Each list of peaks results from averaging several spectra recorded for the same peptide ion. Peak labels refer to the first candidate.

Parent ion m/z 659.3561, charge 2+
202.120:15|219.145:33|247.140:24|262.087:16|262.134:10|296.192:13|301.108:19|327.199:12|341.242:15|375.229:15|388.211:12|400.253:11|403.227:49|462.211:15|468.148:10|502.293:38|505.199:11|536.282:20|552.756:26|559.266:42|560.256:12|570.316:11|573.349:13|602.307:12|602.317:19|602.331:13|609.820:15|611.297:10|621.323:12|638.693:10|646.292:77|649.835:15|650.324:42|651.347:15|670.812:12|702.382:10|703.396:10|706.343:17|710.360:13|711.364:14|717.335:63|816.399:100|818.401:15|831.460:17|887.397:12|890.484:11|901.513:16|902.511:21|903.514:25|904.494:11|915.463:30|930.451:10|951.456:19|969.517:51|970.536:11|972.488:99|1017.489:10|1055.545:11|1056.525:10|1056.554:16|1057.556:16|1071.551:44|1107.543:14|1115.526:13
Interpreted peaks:
y2 +DK	262.13
y4 +EA	462.21
y5 +P	559.27
y6 +S	646.29
y7 +A	717.34
y8 +V	816.40
y9 +V	915.46
y10 +G	972.49
y11 +V	1071.55
y11++	536.28
y12++ +F	609.82
b2 +VF	247.14
b4 +VG	403.23
b5 +V	502.29
b11	1056.55
a2	219.15
a4	375.23
GVVA internal	327.20
b11 13C	1057.56
Interpretation: VFVGVVASPEADK
Certainty: firm, 99%
Monoisotopic mass: 1316.6976 Da

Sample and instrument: The biological material was derived from Zea mays. How were the ions fragmented? By CID.